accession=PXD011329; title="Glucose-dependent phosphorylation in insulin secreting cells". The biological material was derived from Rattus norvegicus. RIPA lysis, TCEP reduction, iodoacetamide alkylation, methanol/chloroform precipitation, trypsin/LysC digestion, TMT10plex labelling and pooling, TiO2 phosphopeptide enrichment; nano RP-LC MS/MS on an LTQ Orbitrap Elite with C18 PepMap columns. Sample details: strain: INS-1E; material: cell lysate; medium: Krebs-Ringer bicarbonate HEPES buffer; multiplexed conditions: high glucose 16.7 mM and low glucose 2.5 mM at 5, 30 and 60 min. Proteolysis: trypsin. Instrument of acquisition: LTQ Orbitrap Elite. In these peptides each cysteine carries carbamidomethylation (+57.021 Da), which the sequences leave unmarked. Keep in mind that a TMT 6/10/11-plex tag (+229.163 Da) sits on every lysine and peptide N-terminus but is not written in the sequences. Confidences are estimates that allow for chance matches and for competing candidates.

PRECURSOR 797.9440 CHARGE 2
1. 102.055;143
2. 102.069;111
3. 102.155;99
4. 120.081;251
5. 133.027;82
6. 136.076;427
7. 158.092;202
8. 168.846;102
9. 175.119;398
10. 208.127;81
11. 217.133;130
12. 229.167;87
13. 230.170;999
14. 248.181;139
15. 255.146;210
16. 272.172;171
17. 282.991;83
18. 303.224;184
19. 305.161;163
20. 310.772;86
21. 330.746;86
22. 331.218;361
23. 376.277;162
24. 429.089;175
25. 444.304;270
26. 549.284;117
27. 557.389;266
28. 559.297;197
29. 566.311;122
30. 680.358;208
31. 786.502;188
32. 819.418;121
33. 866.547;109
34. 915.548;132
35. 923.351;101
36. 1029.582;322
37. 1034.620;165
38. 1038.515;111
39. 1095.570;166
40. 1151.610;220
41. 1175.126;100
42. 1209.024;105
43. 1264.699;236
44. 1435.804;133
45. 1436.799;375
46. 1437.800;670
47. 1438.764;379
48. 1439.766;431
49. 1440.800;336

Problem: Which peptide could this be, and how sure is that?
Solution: TLLTQENPFFR
Reliability: 99%
Next best: none in contention

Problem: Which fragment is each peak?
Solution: 175.119: y1 | 566.311: y4 | 680.358: y5 | 1038.515: y8 | 1151.610: y9 | 1264.699: y10 | 331.218: b1 | 444.304: b2 | 557.389: b3 | 786.502: b5 | 915.548: b6 | 1029.582: b7 | 158.092: y1-NH3 | 305.161: y2-NH3 | 549.284: y4-NH3 | 303.224: a1 | 102.055: imm. E | 120.081: imm. F | 230.170: whole tag

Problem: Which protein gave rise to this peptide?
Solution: tRNA (cytosine(34)-C(5))-methyltransferase (Nsun2, D4A3S8), residues 653 to 663.

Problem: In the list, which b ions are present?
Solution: b1, b2, b3, b5, b6 and b7.

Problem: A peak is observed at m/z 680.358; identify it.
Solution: m/z: 680.358 | Ion: y5 | Description: the last 5 residues (NPFFR), charge 1+